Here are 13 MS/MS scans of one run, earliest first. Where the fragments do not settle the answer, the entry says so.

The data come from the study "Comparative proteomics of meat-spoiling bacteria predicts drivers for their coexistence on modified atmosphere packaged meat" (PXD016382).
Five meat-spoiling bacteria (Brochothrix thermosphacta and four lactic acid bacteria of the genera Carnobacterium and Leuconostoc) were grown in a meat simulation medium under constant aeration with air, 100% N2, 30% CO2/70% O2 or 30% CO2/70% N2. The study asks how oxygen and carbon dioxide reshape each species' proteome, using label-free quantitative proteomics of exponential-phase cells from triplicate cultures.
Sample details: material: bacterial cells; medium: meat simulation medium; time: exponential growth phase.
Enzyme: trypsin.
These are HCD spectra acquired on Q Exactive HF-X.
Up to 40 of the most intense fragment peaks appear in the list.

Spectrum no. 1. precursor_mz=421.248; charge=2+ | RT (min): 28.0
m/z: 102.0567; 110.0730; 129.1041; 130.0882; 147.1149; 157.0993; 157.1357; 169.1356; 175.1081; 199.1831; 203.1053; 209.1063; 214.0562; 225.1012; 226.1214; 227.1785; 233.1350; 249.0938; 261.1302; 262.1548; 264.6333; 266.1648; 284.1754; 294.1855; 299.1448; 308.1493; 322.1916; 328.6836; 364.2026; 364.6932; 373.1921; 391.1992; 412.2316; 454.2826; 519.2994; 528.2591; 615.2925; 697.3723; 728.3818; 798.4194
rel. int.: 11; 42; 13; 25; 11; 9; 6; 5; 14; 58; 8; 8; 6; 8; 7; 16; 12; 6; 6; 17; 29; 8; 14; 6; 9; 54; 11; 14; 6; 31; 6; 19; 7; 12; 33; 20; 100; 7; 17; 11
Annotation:
147.1149: y1 +K
294.1855: y2 +F
519.2994: y4 +PQ
328.6836: y5++ +H
364.2026: y6++ +A
322.1916: b3 +IAH
129.1041: y1-H2O
130.0882: y1-NH3
157.1357: a2
412.2316: p-NH3++
373.1921: int(PQF)
110.0730: imm H
Plausible peptides:
- IAHPQFK selected as M+1	secure
Modifications: none
Cleavages seen: 5 of 6
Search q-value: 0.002

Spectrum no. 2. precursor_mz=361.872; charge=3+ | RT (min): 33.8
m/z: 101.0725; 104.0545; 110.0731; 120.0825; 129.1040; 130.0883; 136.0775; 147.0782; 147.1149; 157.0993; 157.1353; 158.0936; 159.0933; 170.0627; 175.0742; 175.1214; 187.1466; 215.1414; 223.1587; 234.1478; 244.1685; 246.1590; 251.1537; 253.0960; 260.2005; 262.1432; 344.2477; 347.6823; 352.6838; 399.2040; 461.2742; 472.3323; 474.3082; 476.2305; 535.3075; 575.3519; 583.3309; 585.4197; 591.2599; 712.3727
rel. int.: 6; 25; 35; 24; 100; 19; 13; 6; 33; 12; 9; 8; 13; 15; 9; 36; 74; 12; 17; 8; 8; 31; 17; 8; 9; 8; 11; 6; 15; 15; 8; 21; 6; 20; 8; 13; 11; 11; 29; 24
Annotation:
147.1149: y1 +K
262.1432: y2 +D
399.2040: y3 +H
583.3309: y5 +AI
712.3727: y6 +E
157.0993: b2 +GV
130.0883: y1-NH3
347.6823: y6-H2O++
129.1040: a2
110.0731: imm H
Plausible peptides:
- GVTIEAIHDK selected as M+1	secure
Modifications: none
Cleavages seen: 6 of 9
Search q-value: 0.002

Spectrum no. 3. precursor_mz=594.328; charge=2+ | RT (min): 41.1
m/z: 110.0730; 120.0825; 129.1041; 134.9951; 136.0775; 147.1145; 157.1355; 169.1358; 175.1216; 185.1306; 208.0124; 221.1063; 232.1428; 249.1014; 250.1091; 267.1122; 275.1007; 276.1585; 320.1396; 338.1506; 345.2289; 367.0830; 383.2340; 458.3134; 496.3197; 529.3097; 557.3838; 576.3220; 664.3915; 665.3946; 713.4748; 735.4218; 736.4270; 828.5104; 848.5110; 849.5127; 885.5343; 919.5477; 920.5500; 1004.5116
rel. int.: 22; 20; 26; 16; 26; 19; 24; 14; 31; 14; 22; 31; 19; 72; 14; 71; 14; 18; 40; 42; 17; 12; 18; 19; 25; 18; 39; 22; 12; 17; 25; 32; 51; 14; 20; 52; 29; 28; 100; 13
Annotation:
175.1216: y1 +R
232.1428: y2 +G
345.2289: y3 +I
458.3134: y4 +I
557.3838: y5 +V
713.4748: y7 +GV
828.5104: y8 +D
Plausible peptides:
- SGGTGDGVVIIGR	probable
Modifications: none
Cleavages seen: 7 of 12
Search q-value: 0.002
Termini: one end was not made by the enzyme

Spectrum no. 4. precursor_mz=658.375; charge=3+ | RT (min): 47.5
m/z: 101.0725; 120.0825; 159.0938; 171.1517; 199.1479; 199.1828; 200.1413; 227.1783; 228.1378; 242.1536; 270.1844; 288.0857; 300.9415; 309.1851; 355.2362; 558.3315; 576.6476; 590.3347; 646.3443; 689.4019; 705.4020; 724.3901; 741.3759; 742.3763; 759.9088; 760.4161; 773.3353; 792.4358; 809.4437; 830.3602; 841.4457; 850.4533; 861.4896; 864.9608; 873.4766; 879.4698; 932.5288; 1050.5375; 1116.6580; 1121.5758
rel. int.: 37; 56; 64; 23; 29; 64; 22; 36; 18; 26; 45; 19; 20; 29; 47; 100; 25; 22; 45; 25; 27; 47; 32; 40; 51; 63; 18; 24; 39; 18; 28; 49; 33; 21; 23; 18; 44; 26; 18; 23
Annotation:
850.4533: y7
1050.5375: y9 +AE
1121.5758: y10 +A
646.3443: y12++ +GL
724.3901: y14++ +GV
759.9088: y15++ +A
809.4437: y16++ +V
873.4766: y17++ +Q
227.1783: b2 +IL
355.2362: b3 +Q
864.9608: y17-NH3++
199.1828: a2
228.1378: int(VAG)
242.1536: int(GLA)
270.1844: int(VGL)
101.0725: imm Q
760.4161: y15++ isotope
Plausible peptides:
- ILQVAGVGLAAEPTKDAYR selected as M+1	probable
Modifications: none
Cleavages seen: 8 of 18
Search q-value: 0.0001

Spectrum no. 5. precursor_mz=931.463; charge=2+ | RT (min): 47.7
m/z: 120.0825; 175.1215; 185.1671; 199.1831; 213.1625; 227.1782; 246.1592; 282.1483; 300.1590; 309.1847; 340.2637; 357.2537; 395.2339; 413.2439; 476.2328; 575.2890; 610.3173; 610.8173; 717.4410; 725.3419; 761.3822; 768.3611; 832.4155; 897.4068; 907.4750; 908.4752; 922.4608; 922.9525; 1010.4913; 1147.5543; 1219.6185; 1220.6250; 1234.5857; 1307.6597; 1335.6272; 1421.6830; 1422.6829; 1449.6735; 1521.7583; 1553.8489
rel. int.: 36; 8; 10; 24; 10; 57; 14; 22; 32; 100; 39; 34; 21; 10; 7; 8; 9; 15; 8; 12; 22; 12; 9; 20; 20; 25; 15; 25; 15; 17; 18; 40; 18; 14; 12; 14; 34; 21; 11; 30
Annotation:
175.1215: y1 +R
246.1592: y2 +A
768.3611: y6
897.4068: y7 +E
1010.4913: y8 +I
1147.5543: y9 +H
1234.5857: y10 +S
1335.6272: y11 +T
1449.6735: y12 +N
725.3419: y12++
832.4155: y14++ +TI
300.1590: b3 +(fo)-GIT
413.2439: b4 +I
282.1483: b3-H2O
395.2339: b4-H2O
922.4608: p-H2O++
922.9525: p-NH3++
Plausible peptides:
- (fo)-GITINTSHIEYETEAR	favoured

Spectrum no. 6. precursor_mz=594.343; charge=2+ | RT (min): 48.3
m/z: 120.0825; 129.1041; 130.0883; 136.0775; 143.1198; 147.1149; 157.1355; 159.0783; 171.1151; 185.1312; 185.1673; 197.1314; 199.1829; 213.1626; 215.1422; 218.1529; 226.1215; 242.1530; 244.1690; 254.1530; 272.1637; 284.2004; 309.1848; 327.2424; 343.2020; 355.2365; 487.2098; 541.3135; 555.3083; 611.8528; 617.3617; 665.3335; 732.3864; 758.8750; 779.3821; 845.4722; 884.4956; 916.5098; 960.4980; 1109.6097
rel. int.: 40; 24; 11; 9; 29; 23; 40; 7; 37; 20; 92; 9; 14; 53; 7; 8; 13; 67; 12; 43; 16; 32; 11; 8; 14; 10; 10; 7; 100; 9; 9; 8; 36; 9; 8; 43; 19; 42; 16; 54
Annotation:
960.4980: y9
355.2365: b4
884.4956: b9
199.1829: a2
Plausible peptides:
- IIAGTARSNQR selected as M+1	uncertain

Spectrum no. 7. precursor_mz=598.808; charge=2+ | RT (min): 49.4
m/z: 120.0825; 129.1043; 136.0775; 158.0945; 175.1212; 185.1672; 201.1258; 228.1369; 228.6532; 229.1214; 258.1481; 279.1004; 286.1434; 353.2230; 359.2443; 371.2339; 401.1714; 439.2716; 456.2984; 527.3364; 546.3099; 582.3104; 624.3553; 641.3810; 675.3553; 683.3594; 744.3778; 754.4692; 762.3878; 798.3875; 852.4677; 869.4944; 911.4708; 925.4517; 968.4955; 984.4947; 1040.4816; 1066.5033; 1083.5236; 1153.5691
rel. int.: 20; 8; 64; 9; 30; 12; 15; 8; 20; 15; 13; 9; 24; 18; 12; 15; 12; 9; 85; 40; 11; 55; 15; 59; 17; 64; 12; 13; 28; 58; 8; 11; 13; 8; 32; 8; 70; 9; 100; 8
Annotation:
175.1212: y1 +R
582.3104: y4 +PFY
683.3594: y5 +T
798.3875: y6 +D
911.4708: y7 +L
968.4955: y8 +G
1083.5236: y9 +N(deam)
229.1214: b2 +IN(deam)
286.1434: b3 +G
158.0945: y1-NH3
1066.5033: y9-NH3
201.1258: a2
258.1481: a3
401.1714: int(N(deam)GLD)
120.0825: imm F
136.0775: imm Y
Plausible peptides:
- IN(deam)GLDTPFYR	secure
Modifications: deamidation on N2
Cleavages seen: 7 of 9
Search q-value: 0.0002

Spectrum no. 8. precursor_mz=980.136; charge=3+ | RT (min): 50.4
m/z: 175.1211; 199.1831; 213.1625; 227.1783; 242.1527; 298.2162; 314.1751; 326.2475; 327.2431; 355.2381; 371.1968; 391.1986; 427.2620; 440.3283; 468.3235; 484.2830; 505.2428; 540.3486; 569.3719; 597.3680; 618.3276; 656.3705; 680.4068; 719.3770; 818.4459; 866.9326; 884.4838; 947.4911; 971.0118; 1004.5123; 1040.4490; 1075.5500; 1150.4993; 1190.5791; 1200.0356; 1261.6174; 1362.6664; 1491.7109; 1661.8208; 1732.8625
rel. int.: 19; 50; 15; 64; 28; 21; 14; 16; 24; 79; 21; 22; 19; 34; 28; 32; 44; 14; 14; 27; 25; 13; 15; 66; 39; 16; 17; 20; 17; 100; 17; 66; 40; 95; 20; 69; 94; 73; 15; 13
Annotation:
175.1211: y1 +R
1040.4490: y21++
1150.4993: y23++ +GY
1200.0356: y24++ +V
227.1783: b2 +IL
298.2162: b3 +A
427.2620: b4 +E
540.3486: b5 +L
199.1831: a2
Plausible peptides:
- ILAELVGYGSSSDAYHMTSPSPDGEGAAR	probable
Modifications: none
Cleavages seen: 7 of 28
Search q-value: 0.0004
Termini: one end was not made by the enzyme

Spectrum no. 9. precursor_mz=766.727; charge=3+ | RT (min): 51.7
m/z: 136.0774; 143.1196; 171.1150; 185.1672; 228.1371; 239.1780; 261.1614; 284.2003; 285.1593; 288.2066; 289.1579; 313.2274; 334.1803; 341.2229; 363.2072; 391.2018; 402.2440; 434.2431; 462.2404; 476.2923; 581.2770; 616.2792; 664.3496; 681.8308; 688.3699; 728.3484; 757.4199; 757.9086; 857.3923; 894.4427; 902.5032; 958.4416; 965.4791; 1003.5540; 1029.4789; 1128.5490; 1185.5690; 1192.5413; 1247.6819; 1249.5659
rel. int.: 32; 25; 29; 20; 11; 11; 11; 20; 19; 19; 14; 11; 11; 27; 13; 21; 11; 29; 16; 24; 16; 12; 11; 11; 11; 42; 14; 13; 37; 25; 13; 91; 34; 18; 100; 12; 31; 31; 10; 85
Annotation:
288.2066: y2 +IR
185.1672: a2
Plausible peptides:
- VLSGPEFTFTGDVDATKEDIR selected as M+1	outside chance

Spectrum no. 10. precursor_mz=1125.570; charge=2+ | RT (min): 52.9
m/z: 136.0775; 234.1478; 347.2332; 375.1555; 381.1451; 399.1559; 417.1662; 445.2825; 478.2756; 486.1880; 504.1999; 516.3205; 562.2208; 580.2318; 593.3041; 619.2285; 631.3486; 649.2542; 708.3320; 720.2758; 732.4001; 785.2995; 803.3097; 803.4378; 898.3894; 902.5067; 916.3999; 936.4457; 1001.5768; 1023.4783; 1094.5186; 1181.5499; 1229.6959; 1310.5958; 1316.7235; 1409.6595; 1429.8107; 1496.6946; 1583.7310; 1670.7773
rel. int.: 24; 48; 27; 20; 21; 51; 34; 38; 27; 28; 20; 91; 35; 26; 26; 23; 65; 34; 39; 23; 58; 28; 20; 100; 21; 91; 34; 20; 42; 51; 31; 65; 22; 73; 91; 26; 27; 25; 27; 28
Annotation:
445.2825: y4
516.3205: y5 +A
631.3486: y6 +N(deam)
732.4001: y7 +T
803.4378: y8 +A
902.5067: y9 +V
1001.5768: y10 +V
1229.6959: y12 +DL
1316.7235: y13 +S
1429.8107: y14 +I
375.1555: b4
504.1999: b5 +E
619.2285: b6 +D
720.2758: b7 +T
486.1880: b5-H2O
803.3097: b8-H2O
916.3999: b9-H2O
417.1662: int(GETE)
Plausible peptides:
- SGETEDTTISDLVVATN(deam)AGQIK	secure
Modifications: deamidation on N17
Cleavages seen: 14 of 21
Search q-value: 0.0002

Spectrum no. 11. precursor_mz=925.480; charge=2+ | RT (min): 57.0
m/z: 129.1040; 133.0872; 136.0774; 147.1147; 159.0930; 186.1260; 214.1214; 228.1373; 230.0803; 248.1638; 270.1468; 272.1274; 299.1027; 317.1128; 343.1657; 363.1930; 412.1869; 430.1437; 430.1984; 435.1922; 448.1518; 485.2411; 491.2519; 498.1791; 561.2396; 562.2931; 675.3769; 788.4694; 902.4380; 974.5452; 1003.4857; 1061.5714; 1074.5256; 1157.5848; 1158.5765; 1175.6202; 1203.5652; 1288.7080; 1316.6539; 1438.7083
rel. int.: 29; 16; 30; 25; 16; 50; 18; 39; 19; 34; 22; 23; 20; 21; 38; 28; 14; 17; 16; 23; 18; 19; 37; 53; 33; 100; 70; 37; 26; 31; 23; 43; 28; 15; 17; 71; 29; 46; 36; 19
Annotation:
147.1147: y1 +K
248.1638: y2 +T
363.1930: y3 +D
491.2519: y4 +Q
562.2931: y5 +A
675.3769: y6 +I
788.4694: y7 +I
974.5452: y8 +W
1061.5714: y9 +S
1175.6202: y10 +N
1288.7080: y11 +L
228.1373: b2 +IN
343.1657: b3 +D
430.1984: b4 +S
561.2396: b5 +M
129.1040: y1-H2O
412.1869: b4-H2O
230.0803: int(ND)
299.1027: int(NDS-H2O)
317.1128: int(NDS)
159.0930: imm W
Plausible peptides:
- INDSMLNSWIIAQDTK selected as M+1	secure
Modifications: none
Cleavages seen: 14 of 15
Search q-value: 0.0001

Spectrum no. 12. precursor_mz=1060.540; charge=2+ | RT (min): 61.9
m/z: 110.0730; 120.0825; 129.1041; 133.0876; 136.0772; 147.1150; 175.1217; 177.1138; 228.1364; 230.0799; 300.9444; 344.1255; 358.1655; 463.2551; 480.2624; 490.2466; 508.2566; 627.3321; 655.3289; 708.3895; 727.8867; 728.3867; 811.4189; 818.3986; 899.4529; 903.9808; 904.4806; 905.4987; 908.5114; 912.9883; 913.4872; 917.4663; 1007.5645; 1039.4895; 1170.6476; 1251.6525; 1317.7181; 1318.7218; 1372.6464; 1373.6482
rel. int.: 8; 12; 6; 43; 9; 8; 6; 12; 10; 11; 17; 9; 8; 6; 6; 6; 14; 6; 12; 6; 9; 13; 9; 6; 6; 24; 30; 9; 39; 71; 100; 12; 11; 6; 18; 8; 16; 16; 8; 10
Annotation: none made
Plausible peptides: unknown

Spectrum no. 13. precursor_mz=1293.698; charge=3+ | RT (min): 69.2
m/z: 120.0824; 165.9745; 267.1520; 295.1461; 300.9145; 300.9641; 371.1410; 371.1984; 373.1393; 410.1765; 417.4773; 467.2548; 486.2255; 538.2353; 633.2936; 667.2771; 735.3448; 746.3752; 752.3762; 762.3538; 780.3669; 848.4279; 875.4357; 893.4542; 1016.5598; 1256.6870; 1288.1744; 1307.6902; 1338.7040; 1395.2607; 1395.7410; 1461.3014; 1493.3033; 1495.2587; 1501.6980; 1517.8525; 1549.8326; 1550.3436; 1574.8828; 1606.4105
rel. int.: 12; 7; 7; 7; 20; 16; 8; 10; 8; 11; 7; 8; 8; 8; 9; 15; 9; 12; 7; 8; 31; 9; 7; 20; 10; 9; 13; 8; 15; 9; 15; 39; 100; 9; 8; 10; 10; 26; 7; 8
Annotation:
1016.5598: y18++
1288.1744: y23++
1338.7040: y24++ +T
1395.2607: y25++ +L
1493.3033: y27++ +PV
1549.8326: y28++ +L
1606.4105: y29++ +L
295.1461: b2 +FF
410.1765: b3 +D
538.2353: b4 +Q
667.2771: b5 +E
780.3669: b6 +L
893.4542: b7 +L
1461.3014: y27-CH4SO++
1517.8525: y28-CH4SO++
762.3538: b6-H2O
875.4357: b7-H2O
267.1520: a2
371.1984: int(QEL)
373.1393: int(DQE)
486.2255: int(DQEL)
120.0824: imm F
1550.3436: y28++ isotope
Plausible peptides:
- FFDQELLPVLTPM(ox)AIDTTRPFPFLANDTLNIGVR selected as M+1	probable
Modifications: oxidation on M13
Cleavages seen: 10 of 33
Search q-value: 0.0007
Source protein: Polyphosphate kinase (ppk, A0A9Q3SWY4)